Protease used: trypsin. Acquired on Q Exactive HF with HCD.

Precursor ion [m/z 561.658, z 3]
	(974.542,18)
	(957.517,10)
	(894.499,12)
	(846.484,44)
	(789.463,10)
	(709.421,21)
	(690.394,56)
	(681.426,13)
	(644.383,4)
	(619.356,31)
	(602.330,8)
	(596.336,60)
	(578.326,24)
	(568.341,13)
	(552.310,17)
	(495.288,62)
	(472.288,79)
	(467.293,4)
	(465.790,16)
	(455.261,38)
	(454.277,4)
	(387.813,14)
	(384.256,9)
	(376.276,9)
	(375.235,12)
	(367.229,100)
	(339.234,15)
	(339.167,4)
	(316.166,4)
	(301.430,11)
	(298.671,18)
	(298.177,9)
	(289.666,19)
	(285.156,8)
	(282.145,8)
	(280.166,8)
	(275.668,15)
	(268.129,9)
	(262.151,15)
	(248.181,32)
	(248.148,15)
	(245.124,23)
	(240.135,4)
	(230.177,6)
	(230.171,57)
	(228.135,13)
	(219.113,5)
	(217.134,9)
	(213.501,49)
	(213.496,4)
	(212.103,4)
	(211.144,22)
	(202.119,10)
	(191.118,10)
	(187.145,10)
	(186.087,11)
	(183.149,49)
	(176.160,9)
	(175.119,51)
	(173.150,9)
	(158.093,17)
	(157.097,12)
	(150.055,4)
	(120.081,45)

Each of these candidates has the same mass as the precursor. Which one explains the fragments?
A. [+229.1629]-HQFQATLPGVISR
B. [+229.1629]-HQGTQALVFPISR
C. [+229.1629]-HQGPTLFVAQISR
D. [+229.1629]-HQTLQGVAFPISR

D = [+229.1629]-HQTLQGVAFPISR. Match counts for b and y ions: 6 for A, 9 for B, 7 for C and 16 for D.

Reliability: 0.99
Annotation:
m/z 120.081: Imm-F
m/z 157.097: internal-GV
m/z 158.093: y1-17
m/z 175.119: y1
m/z 183.149: internal-PI-28
m/z 186.087: internal-QG
m/z 191.118: internal-AF-28
m/z 211.144: internal-PI
m/z 219.113: internal-AF
m/z 228.135: y4-17^2+
m/z 230.171: intact tag
m/z 245.124: y2-17
m/z 248.148: b2^2+
m/z 262.151: y2
m/z 280.166: internal-PIS-18
m/z 285.156: internal-QGV
m/z 289.666: b3-18^2+
m/z 298.177: internal-PIS
m/z 298.671: b3^2+
m/z 316.166: internal-AFP
m/z 339.234: a1
m/z 367.229: b1
m/z 375.235: y3
m/z 454.277: y4-18
m/z 455.261: y4-17
m/z 467.293: a2
m/z 472.288: y4
m/z 495.288: b2
m/z 568.341: a3
m/z 578.326: b3-18
m/z 596.336: b3
m/z 602.330: y5-17
m/z 619.356: y5
m/z 681.426: a4
m/z 690.394: y6
m/z 709.421: b4
m/z 789.463: y7
m/z 846.484: y8
m/z 894.499: b6
m/z 957.517: y9-17
m/z 974.542: y9